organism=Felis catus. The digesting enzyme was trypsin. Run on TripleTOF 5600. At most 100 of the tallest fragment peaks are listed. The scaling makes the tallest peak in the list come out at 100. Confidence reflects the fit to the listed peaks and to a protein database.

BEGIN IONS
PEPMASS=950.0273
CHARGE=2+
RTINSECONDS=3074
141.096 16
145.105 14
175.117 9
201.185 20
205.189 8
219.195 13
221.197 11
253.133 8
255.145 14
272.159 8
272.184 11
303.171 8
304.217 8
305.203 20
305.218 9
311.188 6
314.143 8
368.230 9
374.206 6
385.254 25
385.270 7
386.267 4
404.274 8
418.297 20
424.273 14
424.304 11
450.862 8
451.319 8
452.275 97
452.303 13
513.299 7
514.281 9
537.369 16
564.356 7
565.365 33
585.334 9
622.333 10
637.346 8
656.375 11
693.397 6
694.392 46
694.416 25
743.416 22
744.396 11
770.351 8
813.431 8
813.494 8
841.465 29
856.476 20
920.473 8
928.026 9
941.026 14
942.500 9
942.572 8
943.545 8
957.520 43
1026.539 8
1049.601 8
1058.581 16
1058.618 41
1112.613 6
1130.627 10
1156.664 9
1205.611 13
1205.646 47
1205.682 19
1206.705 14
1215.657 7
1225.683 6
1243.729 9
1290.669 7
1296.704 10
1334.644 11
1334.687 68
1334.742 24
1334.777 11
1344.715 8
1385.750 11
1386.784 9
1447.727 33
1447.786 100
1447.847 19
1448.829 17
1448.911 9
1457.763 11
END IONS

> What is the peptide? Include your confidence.
(+304.21)-FLEFTTLSAAELPR
Certainty: 99%

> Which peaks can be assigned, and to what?
y1+	175.117
y3+	385.254
y5+	585.334
y6+	656.375
y7+	743.416
y8+	856.476
y9+	957.520
y10+	1058.581
y11+	1205.646
y12+	1334.687
y13+	1447.786
b1+	452.275
b2+	565.365
b3+	694.416
b4+	841.465
b5+	942.500
b7+	1156.664
b10+	1385.750
y2-NH3+	255.145
y3-NH3+	368.230
b8-H2O+	1225.683
b9-H2O+	1296.704
a2+	537.369
precursor-H2O++	941.026
internal LSA	272.159

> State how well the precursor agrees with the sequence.
Calculated m/z: 950.0301; error: -2.9 ppm.

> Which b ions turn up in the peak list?
b1, b2, b3, b4, b5, b7 and b10.

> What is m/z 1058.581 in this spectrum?
Peak at m/z 1058.581, assigned y10+: the last 10 residues (TTLSAAELPR), charge 1+.